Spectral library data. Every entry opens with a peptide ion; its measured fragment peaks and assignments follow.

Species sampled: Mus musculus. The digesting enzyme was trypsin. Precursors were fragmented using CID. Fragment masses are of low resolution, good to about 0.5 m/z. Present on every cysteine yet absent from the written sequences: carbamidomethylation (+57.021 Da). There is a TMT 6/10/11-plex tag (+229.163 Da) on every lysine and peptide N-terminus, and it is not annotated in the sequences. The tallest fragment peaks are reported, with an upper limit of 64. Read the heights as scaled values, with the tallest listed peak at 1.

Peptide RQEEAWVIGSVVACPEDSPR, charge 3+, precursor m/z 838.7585
    359.14|0.081 (y(3))
    422.18|0.029 (b(5)²⁺)
    430.83|0.038
    515.15|0.056 (b(6)²⁺)
    515.83|0.078
    550.91|0.033
    564.93|0.266 (y(10)²⁺ or b(7)²⁺)
    574.15|0.046
    575.15|0.050
    576.12|0.050
    621.20|0.197 (b(8)²⁺)
    621.90|0.165
    649.99|0.200 (b(9)²⁺)
    684.58|0.160
    693.46|0.306 (b(10)²⁺ or y(13)²⁺)
    694.29|0.058
    700.11|0.262 (y(6))
    701.09|0.108 (y(6)+i)
    720.16|0.025
    728.73|0.044
    729.39|0.041
    734.07|0.592
    742.69|0.357 (b(11)²⁺)
    743.48|0.311
    792.64|1.000 (b(12)²⁺)
    804.12|0.106
    813.11|0.030
    817.77|0.025
    828.16|0.721 (b(13)²⁺)
    832.78|0.059
    860.09|0.273 (y(7))
    861.13|0.156 (y(7)+i)
    862.09|0.035
    862.83|0.043
    894.13|0.065
    908.20|0.465 (b(14)²⁺)
    931.18|0.378 (y(8))
    932.25|0.183 (y(8)+i)
    933.20|0.033
    1021.87|0.028
    1029.18|0.031 (b(6))
    1030.21|0.419 (y(9))
    1031.24|0.251 (y(9)+i)
    1032.23|0.067
    1078.55|0.148 (b(17)²⁺)
    1079.33|0.128
    1087.26|0.036
    1101.20|0.025
    1102.30|0.047
    1103.31|0.045
    1122.39|0.060
    1128.22|0.054
    1129.26|0.084 (y(10))
    1130.22|0.048 (y(10)+i)
    1216.23|0.033 (y(11))
    1217.33|0.041
    1241.41|0.027 (b(8))
    1242.29|0.043
    1273.32|0.088 (y(12))
    1274.34|0.094
    1275.45|0.024
    1299.31|0.030
    1386.46|0.032 (y(13))
    1387.41|0.040
Estimated confidence: 99%

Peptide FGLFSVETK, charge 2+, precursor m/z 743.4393
    230.16|0.086
    376.27|0.315 (y(1))
    377.38|0.262
    434.32|0.146 (b(2))
    477.32|0.491 (y(2))
    519.22|0.226 (a(3))
    547.40|0.345 (b(3))
    578.12|0.096
    606.29|0.331 (y(3))
    657.58|0.123
    663.19|0.151
    665.26|0.103
    666.31|0.184
    673.28|0.100
    679.37|0.109
    694.32|0.277 (b(4))
    701.36|0.288
    705.19|0.244 (y(4))
    708.17|0.196
    711.41|0.128
    713.30|0.164
    716.87|0.178
    718.85|0.129
    721.51|0.156
    722.28|0.134
    723.27|0.360
    725.62|1.000
    727.42|0.158
    728.43|0.435
    730.42|0.174
    731.50|0.387
    734.40|0.457 (precursor-H2O²⁺)
    737.16|0.122
    769.84|0.141
    775.62|0.132
    781.35|0.207 (b(5))
    792.31|0.349 (y(5))
    793.24|0.103 (y(5)+i)
    808.83|0.138
    809.64|0.133
    811.67|0.095
    826.07|0.125
    833.50|0.095
    848.11|0.138
    853.96|0.115
    876.13|0.139
    880.43|0.168 (b(6))
    898.37|0.093
    914.68|0.088
    918.48|0.111
    927.27|0.095
    939.35|0.625 (y(6))
    940.38|0.101 (y(6)+i)
    972.19|0.204
    1009.43|0.363 (b(7))
    1027.61|0.121
    1109.54|0.325 (y(8))
    1110.69|0.197 (y(8)+i)
    1256.75|0.160
    1327.67|0.309
    1328.69|0.394
    1329.74|0.186
    1330.67|0.264
    1331.77|0.263
Estimated confidence: 99%

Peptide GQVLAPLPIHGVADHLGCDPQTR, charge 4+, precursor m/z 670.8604
    314.11|0.116 (b(4)²⁺)
    349.76|0.120 (b(5)²⁺)
    398.32|0.119
    415.13|0.046 (b(2))
    456.77|0.191 (y(12)³⁺)
    473.56|0.109 (y(8)²⁺)
    501.31|0.515 (y(4))
    503.27|0.025
    513.50|0.026
    514.22|0.220 (b(3))
    515.28|0.042 (b(3)+i)
    521.68|0.137 (y(14)³⁺)
    542.03|0.038 (y(9)²⁺)
    569.77|0.056
    575.90|0.030
    578.78|0.108
    579.41|0.125
    585.69|0.063
    591.67|0.540 (y(16)³⁺)
    616.59|0.264 (b(16)³⁺)
    627.18|0.225 (b(4))
    628.58|0.259 (b(10)²⁺)
    635.59|0.093 (y(11)²⁺ or b(17)³⁺)
    636.64|0.038
    638.64|0.046
    644.43|0.098
    650.18|0.049
    655.61|0.059
    657.48|0.044
    658.98|0.048
    661.63|0.603 (y(18)³⁺)
    662.54|0.026
    664.01|0.039
    664.93|0.026
    685.29|0.133 (y(19)³⁺ or y(12)²⁺)
    689.03|0.032
    697.04|0.029
    698.23|0.623 (b(5))
    699.35|0.073 (b(5)+i)
    713.05|0.100 (y(13)²⁺)
    713.70|0.060
    721.34|0.036
    727.37|0.953 (b(19)³⁺)
    741.75|0.045 (b(13)²⁺)
    776.09|0.030 (y(6))
    781.39|0.066
    782.09|0.102 (y(14)²⁺)
    799.34|0.172 (b(14)²⁺)
    813.66|0.263
    833.06|0.193 (y(7))
    834.02|0.054 (y(7)+i)
    838.43|0.063 (y(15)²⁺)
    867.93|0.211 (b(15)²⁺)
    877.80|0.060
    886.90|1.000 (y(16)²⁺)
    908.30|0.198 (b(7))
    909.27|0.053 (b(7)+i)
    943.37|0.080 (y(17)²⁺)
    946.11|0.053 (y(8))
    982.78|0.028
    992.05|0.731 (y(18)²⁺)
    1027.06|0.060
    1027.79|0.062
    1272.26|0.030
Estimated confidence: 99%